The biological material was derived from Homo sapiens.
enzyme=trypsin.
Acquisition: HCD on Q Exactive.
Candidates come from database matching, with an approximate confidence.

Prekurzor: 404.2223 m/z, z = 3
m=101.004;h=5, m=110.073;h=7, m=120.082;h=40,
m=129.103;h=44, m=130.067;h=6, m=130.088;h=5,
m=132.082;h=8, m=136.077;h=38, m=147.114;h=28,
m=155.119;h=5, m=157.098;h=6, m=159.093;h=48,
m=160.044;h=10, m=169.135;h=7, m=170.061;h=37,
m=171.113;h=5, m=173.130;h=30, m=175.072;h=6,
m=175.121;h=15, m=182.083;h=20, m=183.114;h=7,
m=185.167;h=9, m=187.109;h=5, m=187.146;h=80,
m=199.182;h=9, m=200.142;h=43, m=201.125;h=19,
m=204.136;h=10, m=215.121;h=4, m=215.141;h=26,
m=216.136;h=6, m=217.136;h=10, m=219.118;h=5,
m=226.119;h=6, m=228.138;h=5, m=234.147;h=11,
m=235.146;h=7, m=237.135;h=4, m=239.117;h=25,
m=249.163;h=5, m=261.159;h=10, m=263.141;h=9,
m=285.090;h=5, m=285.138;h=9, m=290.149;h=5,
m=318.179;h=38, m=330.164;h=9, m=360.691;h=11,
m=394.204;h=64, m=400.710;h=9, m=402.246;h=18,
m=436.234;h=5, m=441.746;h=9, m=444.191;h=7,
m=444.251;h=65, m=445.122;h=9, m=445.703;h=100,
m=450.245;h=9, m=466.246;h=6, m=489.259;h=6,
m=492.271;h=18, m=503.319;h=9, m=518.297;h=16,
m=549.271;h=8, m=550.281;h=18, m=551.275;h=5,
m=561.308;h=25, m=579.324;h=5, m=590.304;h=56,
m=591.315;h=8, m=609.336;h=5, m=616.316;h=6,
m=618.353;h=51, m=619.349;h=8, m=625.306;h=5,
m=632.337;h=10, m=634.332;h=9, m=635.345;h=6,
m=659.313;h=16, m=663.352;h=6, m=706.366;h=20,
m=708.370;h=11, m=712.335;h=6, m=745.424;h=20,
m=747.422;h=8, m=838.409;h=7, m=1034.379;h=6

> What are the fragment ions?
m/z 147.114: y1 +K
m/z 261.159: y2 +N
m/z 318.179: y3 +G
m/z 518.297: y5 +LS
m/z 632.337: y6 +N
m/z 745.424: y7 +L
m/z 441.746: y8^2 +H
m/z 492.271: y9^2 +T
m/z 228.138: b2 +NL
m/z 466.246: b4 +TH
m/z 579.324: b5 +L
m/z 129.103: y1-H2O
m/z 130.088: y1-NH3
m/z 561.308: b5-H2O
m/z 200.142: a2
m/z 110.073: immonium H

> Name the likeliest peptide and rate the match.
NLTHLNLSGNK - 99%

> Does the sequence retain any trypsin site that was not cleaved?
Missed sites: 0.

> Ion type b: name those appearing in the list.
b2, b4 and b5.

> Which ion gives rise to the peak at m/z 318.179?
The ion y3 gives the peak at m/z 318.179; it corresponds to the last 3 residues (GNK), charge 1+.